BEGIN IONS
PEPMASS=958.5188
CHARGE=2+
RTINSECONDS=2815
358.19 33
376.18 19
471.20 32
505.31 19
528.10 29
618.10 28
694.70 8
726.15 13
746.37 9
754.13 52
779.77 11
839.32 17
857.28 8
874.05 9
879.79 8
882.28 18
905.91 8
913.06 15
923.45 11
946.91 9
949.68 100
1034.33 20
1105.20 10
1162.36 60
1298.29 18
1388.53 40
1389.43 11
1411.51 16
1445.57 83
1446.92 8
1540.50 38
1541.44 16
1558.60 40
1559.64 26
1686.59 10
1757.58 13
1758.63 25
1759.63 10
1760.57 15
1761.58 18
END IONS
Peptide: (+229.16)-QLGPEGAC(+57.02)QQLEK(+229.16) (near certain)
Calculated mass: 1915.0239 Da | Error: -0.4 ppm | Share of listed intensity explained: 82% | Bond coverage: 11 of 12
Peak labels:
  949.68 parent-H2O^2
  1445.57 y11
  1162.36 y8
  754.13 b5
  1388.53 y10
  1558.60 y12
  1540.50 b12
  358.19 b1 or y1-H2O
  471.20 b2
  528.10 b3
  618.10 y3
  1559.64 y12 13C
  1034.33 y6
  376.18 y1
  505.31 y2
  1298.29 b10
  882.28 b7
  1411.51 b11
  1541.44 b12 13C
  726.15 a5
  779.77 y12^2
  1389.43 y10 13C
  1105.20 y7
  874.05 y5
  746.37 y4
  694.70 y10^2
  857.28 y5-NH3

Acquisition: The sample material stems from Mus musculus. Lysates acetone precipitated, reduced, alkylated, trypsin digested, TMT labelled and mixed, high pH reversed-phase fractionated into 24 concatenated fractions; nanoLC C18 on Orbitrap Fusion Lumos in SPS-MS3 mode. Proteolysis was carried out with trypsin. The peptide ions were fragmented by CID. Fragments were measured at unit resolution, so match them within 0.5 m/z.